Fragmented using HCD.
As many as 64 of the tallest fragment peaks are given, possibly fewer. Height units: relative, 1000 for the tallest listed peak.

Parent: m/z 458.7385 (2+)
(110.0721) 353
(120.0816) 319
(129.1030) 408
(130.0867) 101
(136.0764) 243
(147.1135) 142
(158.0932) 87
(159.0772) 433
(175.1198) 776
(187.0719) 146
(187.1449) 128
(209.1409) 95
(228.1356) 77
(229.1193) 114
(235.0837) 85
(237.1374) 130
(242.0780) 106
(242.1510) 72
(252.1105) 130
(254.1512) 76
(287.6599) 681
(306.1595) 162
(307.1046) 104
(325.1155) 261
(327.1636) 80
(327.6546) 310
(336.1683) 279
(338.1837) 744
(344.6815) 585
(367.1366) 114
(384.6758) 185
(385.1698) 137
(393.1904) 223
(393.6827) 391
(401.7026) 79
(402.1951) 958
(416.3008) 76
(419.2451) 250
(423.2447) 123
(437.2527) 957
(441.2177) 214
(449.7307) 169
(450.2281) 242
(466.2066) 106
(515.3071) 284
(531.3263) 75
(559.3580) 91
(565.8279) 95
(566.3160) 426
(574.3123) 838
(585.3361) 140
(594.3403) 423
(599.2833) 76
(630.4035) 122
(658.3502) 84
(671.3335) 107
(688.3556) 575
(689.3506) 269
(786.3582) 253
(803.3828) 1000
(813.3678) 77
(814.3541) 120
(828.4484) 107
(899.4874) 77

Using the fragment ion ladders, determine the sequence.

The precursor at m/z 458.7385, charge 2+, has a neutral mass of 915.462 Da.

The y series goes from the C-terminus, and its starting value is water plus a proton (19.018):
y1 175.1198: +156.1020 = R
y2 338.1837: +163.0639 = Y
y3 437.2527: +99.0690 = V
y4 574.3123: +137.0596 = H
y5 688.3556: +114.0433 = N
y6 803.3828: +115.0272 = maybe D
Step from the last y ion to MH+: 113.09 = L/I

Combined: L{115.0272}NHVYR. These steps give only the mass of each gap. L stands for leucine or isoleucine, which have the same mass.

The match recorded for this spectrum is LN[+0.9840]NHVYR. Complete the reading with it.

The gap of 115.0272 is N[+0.9840], calculated 115.027.
Peptide mass: 915.456 Da (calculated).

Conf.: near certain, 99%
Peak assignments: 110.07 [immonium H], 136.08 [immonium Y], 158.09 [y1-NH3], 175.12 [y1], 209.14 [int(HV-CO)], 229.12 [b2], 237.14 [int(HV)], 252.11 [int(NH)], 287.66 [y4++], 336.17 [y5-NH3++], 338.18 [y2], 344.68 [y5++], 367.14 [int(N[+0.9840]NH)], 393.68 [y6-NH3++], 402.20 [y6++], 419.25 [y3-H2O], 437.25 [y3], 449.73 [precursor-H2O++], 450.23 [precursor-NH3++], 466.21 [int(N[+0.9840]NHV)], 574.31 [y4], 671.33 [y5-NH3], 688.36 [y5], 786.36 [y6-NH3], 803.38 [y6]